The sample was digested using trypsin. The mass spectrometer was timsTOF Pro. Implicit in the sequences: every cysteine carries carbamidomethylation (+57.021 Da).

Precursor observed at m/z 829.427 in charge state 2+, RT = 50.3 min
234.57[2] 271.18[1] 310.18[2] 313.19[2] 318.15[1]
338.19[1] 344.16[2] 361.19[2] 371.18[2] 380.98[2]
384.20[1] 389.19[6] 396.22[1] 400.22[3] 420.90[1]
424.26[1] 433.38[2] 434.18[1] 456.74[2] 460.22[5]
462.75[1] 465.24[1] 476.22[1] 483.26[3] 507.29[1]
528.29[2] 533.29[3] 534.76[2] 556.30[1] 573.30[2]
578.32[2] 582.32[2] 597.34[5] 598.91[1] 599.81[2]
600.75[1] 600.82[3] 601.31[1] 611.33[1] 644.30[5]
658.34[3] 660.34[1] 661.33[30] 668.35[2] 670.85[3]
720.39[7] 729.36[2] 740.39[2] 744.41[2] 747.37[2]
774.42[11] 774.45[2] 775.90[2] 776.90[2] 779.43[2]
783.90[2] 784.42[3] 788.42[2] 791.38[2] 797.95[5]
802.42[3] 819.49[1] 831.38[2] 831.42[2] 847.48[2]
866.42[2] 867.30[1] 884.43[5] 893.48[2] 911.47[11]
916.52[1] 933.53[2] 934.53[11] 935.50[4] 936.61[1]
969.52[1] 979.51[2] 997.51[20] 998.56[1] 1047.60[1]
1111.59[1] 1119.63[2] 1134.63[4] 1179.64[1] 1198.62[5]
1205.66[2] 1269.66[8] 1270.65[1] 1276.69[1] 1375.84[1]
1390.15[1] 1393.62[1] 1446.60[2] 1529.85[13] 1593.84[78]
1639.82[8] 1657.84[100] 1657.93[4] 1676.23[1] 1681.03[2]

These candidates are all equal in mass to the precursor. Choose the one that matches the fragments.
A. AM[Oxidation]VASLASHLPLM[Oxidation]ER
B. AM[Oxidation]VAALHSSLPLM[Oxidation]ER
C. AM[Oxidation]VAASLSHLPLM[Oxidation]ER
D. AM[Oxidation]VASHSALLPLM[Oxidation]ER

Answer: C
Totals of matched b and y ions: 13 for A, 13 for B, 17 for C and 10 for D.

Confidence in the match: near certain, 99%
Matched peaks: 318.15 (b3), 361.19 (a4), 371.18 (b4-H2O), 389.19 (b4), 396.22 (b5-CH4SO), 460.22 (b5), 483.26 (b6-CH4SO), 556.30 (y9++), 597.34 (y5-CH4SO), 599.81 (y10++), 644.30 (y5-NH3), 660.34 (b7), 661.33 (y5), 670.85 (y12++), 720.39 (y13++), 729.36 (b8-H2O), 747.37 (b8), 774.42 (y6), 847.48 (y7-CH4SO), 866.42 (b9-H2O), 884.43 (b9), 893.48 (y7-H2O), 911.47 (y7), 969.52 (a10), 979.51 (b10-H2O), 997.51 (b10), 1047.60 (y9-CH4SO), 1111.59 (y9), 1134.63 (y10-CH4SO), 1198.62 (y10), 1205.66 (y11-CH4SO), 1269.66 (y11), 1276.69 (y12-CH4SO), 1657.84 (precursor)